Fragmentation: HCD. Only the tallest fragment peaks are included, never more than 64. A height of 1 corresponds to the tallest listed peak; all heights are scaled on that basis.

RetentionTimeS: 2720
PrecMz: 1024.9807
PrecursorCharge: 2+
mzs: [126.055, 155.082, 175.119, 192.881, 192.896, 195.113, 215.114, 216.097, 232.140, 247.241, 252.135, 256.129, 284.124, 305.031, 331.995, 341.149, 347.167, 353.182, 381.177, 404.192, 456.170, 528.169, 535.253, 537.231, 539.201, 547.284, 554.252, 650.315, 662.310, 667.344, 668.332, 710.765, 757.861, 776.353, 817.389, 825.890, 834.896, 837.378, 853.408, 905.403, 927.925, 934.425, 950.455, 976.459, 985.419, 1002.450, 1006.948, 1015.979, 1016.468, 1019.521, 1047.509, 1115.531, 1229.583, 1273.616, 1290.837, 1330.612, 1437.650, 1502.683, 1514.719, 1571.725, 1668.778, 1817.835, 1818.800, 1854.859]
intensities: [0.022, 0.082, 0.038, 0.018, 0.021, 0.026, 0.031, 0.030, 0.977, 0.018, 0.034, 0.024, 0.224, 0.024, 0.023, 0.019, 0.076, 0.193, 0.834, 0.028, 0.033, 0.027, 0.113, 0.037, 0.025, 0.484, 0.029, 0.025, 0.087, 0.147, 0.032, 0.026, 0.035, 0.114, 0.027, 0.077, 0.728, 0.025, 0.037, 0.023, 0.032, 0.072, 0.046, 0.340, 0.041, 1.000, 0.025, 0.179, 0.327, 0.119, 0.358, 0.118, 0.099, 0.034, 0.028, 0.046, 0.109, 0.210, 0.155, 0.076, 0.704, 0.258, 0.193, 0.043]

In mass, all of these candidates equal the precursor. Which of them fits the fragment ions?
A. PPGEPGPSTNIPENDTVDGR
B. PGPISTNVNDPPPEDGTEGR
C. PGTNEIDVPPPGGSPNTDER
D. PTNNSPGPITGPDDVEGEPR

Option A, PPGEPGPSTNIPENDTVDGR.

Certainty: secure, 99%
Fragment matches: y1 +R 175.119, y2 +G 232.140, y3 +D 347.167, y5 +TV 547.284, y6 +D 662.310, y7 +N 776.353, y8 +E 905.403, y9 +P 1002.450, y10 +I 1115.531, y11 +N 1229.583, y12 +T 1330.612, y14 +PS 1514.719, y14^2+ 757.861, y15 +G 1571.725, y16 +P 1668.778, y16^2+ 834.896, y18 +GE 1854.859, y18^2+ 927.925, y19^2+ +P 976.459, b2 +PP 195.113, b3 +G 252.135, b4 +E 381.177, b6 +PG 535.253, b10 934.425, b11 +I 1047.509, b13 +PE 1273.616, b15 +ND 1502.683, b18 +TVD 1817.835, y2-NH3 215.114, y9-NH3 985.419, y16-H2O^2+ 825.890, a4 353.182, a11 1019.521, parent-H2O^2+ 1015.979, parent-NH3^2+ 1016.468, internal PG 155.082, internal TN 216.097, internal PGE 284.124, internal PEN 341.149, internal PEND 456.170